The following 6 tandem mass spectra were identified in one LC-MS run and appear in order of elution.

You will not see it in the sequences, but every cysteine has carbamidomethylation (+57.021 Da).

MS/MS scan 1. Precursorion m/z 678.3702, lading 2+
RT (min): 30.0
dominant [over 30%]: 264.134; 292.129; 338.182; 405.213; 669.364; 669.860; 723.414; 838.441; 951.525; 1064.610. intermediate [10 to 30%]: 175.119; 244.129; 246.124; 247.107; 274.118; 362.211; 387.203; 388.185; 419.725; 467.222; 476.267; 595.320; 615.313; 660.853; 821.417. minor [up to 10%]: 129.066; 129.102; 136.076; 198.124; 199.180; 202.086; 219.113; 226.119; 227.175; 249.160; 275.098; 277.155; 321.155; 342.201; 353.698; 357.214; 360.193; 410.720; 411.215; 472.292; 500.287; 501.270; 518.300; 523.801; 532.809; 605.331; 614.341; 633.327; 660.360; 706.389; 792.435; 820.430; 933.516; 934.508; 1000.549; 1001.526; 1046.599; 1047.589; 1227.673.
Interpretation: QYLLDKKEYR
Confidence: 99%
Next best: none in contention
Matched intensity: 89% | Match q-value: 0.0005 | From protein: Gamma-crystallin S (CRYGS, P22914) | Location: 149-158 | Observed mass: 1354.726 Da | Order taken from the database: none
Marked peaks: y6 838.441, precursor-NH3++ 669.860, y5 723.414, y7 951.525, precursor-H2O++ 669.364, y2 338.182, a2 264.134, b2 292.129, y8 1064.610, b3 405.213, y4 595.320, y5++ 362.211, b2-H2O 274.118, b3-H2O 387.203, y6++ 419.725, b3-NH3 388.185, b5-H2O 615.313, y1 175.119, y7++ 476.267, y3 467.222, DK internal 244.129, y6-NH3 821.417, y8++ 532.809, y9++ 614.341, imm. Y 136.076, y6-H2O 820.430, b4-H2O 500.287, y9 1227.673, YL internal 277.155, b8-NH3 1001.526, LL-CO internal 199.180, b4-NH3 501.270, YL-CO internal 249.160, y5-NH3++ 353.698, LDK internal 357.214, y7-H2O 933.516, y7-NH3 934.508, b4 518.300, y5-NH3 706.389, y6-H2O++ 410.720, y8-H2O 1046.599, LLD internal 342.201, LL internal 227.175, y8-NH3 1047.589, y6-NH3++ 411.215, y8-H2O++ 523.801, y9-H2O++ 605.331, b5 633.327, y2-NH3 321.155, b8-H2O 1000.549

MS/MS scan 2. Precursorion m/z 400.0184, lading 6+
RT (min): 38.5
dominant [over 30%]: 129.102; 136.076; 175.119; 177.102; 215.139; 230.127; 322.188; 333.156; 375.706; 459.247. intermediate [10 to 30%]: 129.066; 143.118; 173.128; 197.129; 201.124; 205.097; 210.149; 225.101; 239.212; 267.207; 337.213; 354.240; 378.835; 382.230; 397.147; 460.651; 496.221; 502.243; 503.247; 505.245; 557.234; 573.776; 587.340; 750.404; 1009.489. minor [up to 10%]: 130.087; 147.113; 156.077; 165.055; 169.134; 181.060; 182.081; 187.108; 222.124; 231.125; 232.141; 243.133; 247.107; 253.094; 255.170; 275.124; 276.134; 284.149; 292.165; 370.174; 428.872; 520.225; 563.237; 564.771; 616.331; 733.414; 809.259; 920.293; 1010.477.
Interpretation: GFQYVLECDHHSGDYKHFR
Confidence: 99%
Next best: none in contention
Matched intensity: 56% | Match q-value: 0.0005 | From protein: Beta-crystallin A4 (CRYBA4, P53673) | Location: 159-177 | Observed mass: 2394.067 Da | Order taken from the database: G1-F2, V5-L6, C8-H10, S12-D14
Marked peaks: imm. Y 136.076, y3 459.247, a2 177.102, y1 175.119, b3 333.156, y5++ 375.706, y2 322.188, LE-CO internal 215.139, y3++ 230.127, b2 205.097, y4 587.340, y8++ 505.245, y9++ 573.776, y5 750.404, b4 496.221, HSGD internal 397.147, y8 1009.489, y12+++ 520.225, FQ internal 276.134, DH internal 253.094, y13+++ 563.237, y9-H2O++ 564.771, YK internal 292.165, HH internal 275.124, LE internal 243.133

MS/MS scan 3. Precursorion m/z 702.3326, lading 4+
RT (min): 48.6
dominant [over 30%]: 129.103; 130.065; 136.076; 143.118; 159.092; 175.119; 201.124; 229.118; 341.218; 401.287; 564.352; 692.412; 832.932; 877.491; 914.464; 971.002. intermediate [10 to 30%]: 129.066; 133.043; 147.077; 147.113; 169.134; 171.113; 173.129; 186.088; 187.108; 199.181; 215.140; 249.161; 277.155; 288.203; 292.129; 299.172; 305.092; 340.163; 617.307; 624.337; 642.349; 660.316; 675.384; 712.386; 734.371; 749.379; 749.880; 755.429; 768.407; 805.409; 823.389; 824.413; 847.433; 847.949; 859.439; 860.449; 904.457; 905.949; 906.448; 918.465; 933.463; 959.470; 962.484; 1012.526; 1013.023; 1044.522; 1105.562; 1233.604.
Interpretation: VESGCWM(ox)LYERPNYQGQQYLLR
Confidence: 99%
Next best: none in contention
Matched intensity: 60% | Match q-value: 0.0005 | From protein: Gamma-crystallin C (CRYGC, P07315) | Location: 38-59 | Observed mass: 2805.301 Da | Order taken from the database: V1-E2, S3-W6, R11-Q15, G16-Q17
Marked peaks: imm. Y 136.076, a2 201.124, y1 175.119, y14++ 914.464, y5 692.412, y15++ 971.002, y7 877.491, y4 564.352, b2 229.118, imm. W 159.092, y3 401.287, y13++ 832.932, y2 288.203, y14-NH3++ isotope 906.448, SGC internal 305.092, y13-NH3++ 824.413, imm. C(cam) 133.043, y16-CH4SO++ isotope 1013.023, y14-NH3++ 905.949, y15-NH3++ 962.484, y16-CH4SO++ 1012.526, LY internal 277.155, QG internal 186.088, YQ internal 292.129, y16++ 1044.522, y5-NH3 675.384, y12++ 768.407, LY-CO internal 249.161

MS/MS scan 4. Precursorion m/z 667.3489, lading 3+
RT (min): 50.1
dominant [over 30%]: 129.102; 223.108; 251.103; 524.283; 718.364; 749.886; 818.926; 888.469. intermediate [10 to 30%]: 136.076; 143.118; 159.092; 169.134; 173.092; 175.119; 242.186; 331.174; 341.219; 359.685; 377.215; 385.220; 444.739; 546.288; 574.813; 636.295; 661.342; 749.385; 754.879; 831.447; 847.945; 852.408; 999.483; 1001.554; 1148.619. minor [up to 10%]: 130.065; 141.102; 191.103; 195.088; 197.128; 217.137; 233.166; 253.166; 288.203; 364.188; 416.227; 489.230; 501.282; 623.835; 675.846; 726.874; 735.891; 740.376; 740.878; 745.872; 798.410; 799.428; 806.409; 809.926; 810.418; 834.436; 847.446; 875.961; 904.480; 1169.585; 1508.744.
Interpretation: SYIKGTSDFLGLGHFTTR
Confidence: 99%
Next best: none in contention
Matched intensity: 67% | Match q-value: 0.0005 | From protein: Lactase-like protein (LCTL, Q6UWM7) | Location: 330-347 | Observed mass: 1999.025 Da | Order taken from the database: S1-Y2, G5-T6, S7-D8
Marked peaks: y8 888.469, a2 223.108, y6 718.364, b2 251.103, y4 524.283, y15++ 818.926, y14++ 754.879, y5 661.342, y9 1001.554, y1 175.119, y8++ 444.739, b8 852.408, y5++ 331.174, y7 831.447, b9 999.483, imm. Y 136.076, y15+++ 546.288, y3 377.215, y6++ 359.685, IK internal 242.186, LGLG internal 341.219, y10++ 574.813, y10 1148.619, y12++ 675.846, y9++ 501.282, y15-H2O++ 809.926, b11 1169.585, y15-NH3++ 810.418, b3 364.188, GH internal 195.088, y7++ 416.227, y14-H2O++ 745.872, y14 1508.744

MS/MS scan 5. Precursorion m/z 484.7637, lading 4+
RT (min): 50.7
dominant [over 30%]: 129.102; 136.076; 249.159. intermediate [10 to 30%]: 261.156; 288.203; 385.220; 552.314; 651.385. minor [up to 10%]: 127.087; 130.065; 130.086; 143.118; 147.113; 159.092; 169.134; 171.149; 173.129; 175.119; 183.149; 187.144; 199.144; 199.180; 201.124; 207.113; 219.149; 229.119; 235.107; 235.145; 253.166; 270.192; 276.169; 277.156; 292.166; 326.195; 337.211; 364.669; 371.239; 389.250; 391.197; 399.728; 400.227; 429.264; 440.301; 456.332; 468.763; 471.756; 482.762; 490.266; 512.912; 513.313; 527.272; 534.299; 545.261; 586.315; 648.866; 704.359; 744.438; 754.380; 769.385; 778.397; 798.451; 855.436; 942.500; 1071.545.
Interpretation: YLDFKVVEGSFVYKGGK
Confidence: 99%
Next best: none in contention
Matched intensity: 66% | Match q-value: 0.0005 | From protein: Rab GDP dissociation inhibitor alpha (GDI1, P31150) | Location: 99-115 | Observed mass: 1935.026 Da | Order taken from the database: Y1-L2, D3-V7, G9-S10
Marked peaks: imm. Y 136.076, y1-H2O 129.102, a2 249.159, y5 552.314, y6 651.385, y3 261.156, y4 389.250, SF internal 235.107, y9 942.500, LD-CO internal 201.124, LD internal 229.119, DFKV internal 490.266, y7 798.451, VV-CO internal 171.149, y10-H2O++ 527.272, b2 277.156, y1 147.113, YK internal 292.166, SF-CO internal 207.113, y10 1071.545, FK internal 276.169, VV internal 199.144, y9++ 471.756, DFK internal 391.197, y6++ 326.195, y7++ 399.728, y1-NH3 130.086, y4-H2O 371.239

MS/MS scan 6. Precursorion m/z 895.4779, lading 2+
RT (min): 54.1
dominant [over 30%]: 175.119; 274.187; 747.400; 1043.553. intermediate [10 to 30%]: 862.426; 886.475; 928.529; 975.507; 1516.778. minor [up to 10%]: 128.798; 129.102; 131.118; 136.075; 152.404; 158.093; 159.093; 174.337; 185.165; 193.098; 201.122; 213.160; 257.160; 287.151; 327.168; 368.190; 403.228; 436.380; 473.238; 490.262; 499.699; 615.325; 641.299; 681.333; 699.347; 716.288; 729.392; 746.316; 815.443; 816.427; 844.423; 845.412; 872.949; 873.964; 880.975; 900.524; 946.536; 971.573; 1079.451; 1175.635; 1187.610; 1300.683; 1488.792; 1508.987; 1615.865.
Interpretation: (pyro)-QSLFRTVLDSGISEVR
Confidence: 99%
Next best: none in contention
Matched intensity: 82% | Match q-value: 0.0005 | From protein: Alpha-crystallin A chain (CRYAA, P02489) | Location: 50-65 | Observed mass: 1788.941 Da | Order taken from the database: Q1-R5, T6-V7, S10-G11
Marked peaks: y7 747.400, b9 1043.553, y2 274.187, y1 175.119, y8 862.426, b14 1516.778, precursor-H2O++ 886.475, y9 975.507, b8 928.529, y2-NH3 257.160, b5 615.325, b7 815.443, y11 1175.635, VL-CO internal 185.165, b11 1187.610, y4-NH3 473.238, y8-H2O 844.423, b6-NH3 699.347, b12 1300.683, VL internal 213.160, y8-NH3 845.412, y1-NH3 158.093, y4 490.262, y7-H2O 729.392, y3 403.228, SL internal 201.122

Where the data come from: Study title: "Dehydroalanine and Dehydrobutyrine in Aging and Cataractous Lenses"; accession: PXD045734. Sampled organism(s): Homo sapiens. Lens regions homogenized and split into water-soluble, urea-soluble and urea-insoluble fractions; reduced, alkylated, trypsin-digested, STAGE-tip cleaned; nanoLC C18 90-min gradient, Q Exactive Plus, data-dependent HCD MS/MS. The sample: material: lens fiber cells; extract: urea-insoluble fraction; lens region: cortex. The digesting enzyme was trypsin. The fragmentation method was HCD.